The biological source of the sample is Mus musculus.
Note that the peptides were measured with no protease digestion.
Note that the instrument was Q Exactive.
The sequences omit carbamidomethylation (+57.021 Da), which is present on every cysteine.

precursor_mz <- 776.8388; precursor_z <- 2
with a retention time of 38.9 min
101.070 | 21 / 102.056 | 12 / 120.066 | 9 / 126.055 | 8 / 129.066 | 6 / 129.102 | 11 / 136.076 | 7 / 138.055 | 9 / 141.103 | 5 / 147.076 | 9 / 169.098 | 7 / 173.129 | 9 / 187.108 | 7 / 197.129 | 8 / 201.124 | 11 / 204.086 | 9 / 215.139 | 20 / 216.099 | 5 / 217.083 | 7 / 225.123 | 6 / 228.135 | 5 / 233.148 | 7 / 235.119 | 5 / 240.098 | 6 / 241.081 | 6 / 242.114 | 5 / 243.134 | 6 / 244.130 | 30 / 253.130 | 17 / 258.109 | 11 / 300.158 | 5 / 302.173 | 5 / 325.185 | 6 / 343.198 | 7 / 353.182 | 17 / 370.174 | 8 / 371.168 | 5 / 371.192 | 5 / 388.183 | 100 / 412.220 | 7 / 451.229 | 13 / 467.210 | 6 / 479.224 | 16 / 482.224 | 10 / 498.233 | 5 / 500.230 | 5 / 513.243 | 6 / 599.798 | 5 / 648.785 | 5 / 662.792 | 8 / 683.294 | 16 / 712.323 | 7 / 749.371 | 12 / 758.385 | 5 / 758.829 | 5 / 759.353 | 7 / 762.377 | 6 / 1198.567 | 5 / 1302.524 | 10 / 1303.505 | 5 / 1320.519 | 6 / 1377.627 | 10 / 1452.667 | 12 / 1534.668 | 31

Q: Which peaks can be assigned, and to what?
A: [(120.07, "y1 +T"), (233.15, "y2 +L"), (712.32, "y12++"), (243.13, "b2 +EL"), (371.19, "b3 +Q"), (500.23, "b4 +E"), (1320.52, "b11"), (302.17, "y3-H2O"), (225.12, "b2-H2O"), (353.18, "b3-H2O"), (482.22, "b4-H2O"), (1302.52, "b11-H2O"), (1303.51, "b11-NH3"), (102.06, "a1"), (215.14, "a2"), (343.20, "a3"), (101.07, "imm(Q)")]

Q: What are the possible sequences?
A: ELQEMDKDDESLT [near certain, 99%]

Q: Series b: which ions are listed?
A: b2, b3, b4 and b11.

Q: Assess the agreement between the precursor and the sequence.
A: +1.3 ppm, based on a calculated m/z of 776.8378.

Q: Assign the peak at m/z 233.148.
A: What appears at m/z 233.148 is y2, namely the last 2 residues (LT), charge 1+.